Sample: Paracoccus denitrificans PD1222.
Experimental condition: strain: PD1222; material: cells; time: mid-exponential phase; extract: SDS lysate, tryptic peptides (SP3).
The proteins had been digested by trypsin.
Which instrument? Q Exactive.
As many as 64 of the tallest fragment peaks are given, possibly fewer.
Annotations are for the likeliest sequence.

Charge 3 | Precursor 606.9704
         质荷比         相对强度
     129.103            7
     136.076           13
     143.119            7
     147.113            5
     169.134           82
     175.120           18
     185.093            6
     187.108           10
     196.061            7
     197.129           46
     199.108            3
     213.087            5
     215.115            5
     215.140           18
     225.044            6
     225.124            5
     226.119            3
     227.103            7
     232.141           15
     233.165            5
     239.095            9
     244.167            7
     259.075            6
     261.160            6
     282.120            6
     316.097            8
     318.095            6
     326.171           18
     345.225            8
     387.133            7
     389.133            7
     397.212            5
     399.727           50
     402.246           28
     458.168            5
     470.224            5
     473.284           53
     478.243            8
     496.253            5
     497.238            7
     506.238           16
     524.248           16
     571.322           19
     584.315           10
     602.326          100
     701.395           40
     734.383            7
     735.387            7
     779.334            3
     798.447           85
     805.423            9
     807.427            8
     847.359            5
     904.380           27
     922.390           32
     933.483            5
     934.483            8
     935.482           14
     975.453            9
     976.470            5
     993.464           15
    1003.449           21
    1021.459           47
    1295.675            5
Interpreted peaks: 175.120 (y1) | 232.141 (y2) | 345.225 (y3) | 402.246 (y4) | 473.284 (y5) | 602.326 (y6) | 701.395 (y7) | 798.447 (y8) | 399.727 (y8(2+)) | 524.248 (b5) | 922.390 (b9) | 1021.459 (b10) | 215.115 (y2-17) | 584.315 (y6-18) | 225.124 (b2-18) | 506.238 (b5-18) | 847.359 (b8-18) | 904.380 (b9-18) | 1003.449 (b10-18) | 215.140 (a2) | 496.253 (a5) | 993.464 (a10) | 169.134 (VP-28 internal) | 197.129 (VP internal) | 199.108 (PE-28 internal) | 227.103 (PE internal) | 282.120 (GSH internal) | 326.171 (PVE internal)
Top candidate: EIGSHPEDGVPVEAGIGR
Match confidence: confident
Not ruled out: -
Matched intensity: 75% | Cleavages seen: 10 of 17 | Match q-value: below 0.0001 | Source protein: DNA topoisomerase 1 (topA, A1AZS7) | Order not shown by the fragments: E1-H5, P6-G9